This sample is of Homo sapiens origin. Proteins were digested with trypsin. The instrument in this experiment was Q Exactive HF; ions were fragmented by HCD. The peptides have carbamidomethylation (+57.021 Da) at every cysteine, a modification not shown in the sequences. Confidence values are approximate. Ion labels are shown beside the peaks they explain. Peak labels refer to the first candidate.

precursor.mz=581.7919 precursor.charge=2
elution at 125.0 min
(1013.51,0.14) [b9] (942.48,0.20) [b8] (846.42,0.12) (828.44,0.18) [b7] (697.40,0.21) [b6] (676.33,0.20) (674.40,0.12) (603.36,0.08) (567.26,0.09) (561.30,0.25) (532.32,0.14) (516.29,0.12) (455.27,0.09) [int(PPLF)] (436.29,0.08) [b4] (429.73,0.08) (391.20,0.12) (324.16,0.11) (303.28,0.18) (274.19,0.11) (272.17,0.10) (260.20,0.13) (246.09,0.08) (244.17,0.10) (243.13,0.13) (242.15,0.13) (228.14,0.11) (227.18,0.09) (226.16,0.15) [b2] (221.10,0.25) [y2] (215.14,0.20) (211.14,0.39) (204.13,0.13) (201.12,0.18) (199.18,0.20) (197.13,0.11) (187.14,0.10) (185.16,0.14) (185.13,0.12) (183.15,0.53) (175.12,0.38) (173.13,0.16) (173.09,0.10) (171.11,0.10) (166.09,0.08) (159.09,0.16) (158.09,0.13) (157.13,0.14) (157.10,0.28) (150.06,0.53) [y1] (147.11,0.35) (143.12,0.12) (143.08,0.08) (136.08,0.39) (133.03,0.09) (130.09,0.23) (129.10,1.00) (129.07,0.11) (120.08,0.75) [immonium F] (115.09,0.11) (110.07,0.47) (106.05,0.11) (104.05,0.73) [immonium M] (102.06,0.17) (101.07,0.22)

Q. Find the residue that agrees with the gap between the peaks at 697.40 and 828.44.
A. They sit 131.04 apart, and that matches methionine (M) (residue mass 131.04).

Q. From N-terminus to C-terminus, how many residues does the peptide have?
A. Number of residues: 10.

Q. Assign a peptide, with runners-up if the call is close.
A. KPPLFNMNAM, high

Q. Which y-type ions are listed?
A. y1 and y2.